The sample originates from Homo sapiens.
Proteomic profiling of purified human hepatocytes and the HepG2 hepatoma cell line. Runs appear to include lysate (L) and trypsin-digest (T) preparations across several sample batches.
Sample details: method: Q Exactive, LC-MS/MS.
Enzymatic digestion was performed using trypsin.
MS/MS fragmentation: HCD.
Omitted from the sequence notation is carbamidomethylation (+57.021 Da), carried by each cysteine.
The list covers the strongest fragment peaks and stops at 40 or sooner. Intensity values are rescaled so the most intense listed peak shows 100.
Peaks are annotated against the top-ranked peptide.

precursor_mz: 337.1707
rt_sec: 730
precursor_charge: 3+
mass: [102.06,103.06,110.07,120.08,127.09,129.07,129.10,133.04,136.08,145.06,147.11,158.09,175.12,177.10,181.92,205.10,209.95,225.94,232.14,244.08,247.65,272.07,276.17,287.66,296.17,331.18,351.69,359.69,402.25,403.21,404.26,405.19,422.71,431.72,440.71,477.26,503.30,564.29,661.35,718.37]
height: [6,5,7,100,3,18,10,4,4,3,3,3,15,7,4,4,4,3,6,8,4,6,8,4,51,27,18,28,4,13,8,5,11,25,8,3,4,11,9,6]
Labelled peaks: 175.12 y1 +R; 276.17 y2 +T; 404.26 y3 +K; 564.29 y4 +C; 661.35 y5 +P; 331.18 y5++; 718.37 y6 +G; 359.69 y6++; 403.21 y7++ +S; 431.72 y8++ +G; 205.10 b2 +FG; 158.09 y1-NH3; 422.71 y8-H2O++; 177.10 a2; 145.06 internal GS; 120.08 immonium F; 133.04 immonium C(cam)
Call: FGSGPCKTR - 0.99
Chemical formula: C42H68N14O13S
Monoisotopic mass: 1008.4811 Da
Mass error: +9.1 ppm
Bonds covered: 8 of 8
Neutral mass: 1008.490 Da
Residues the ladder does not order: none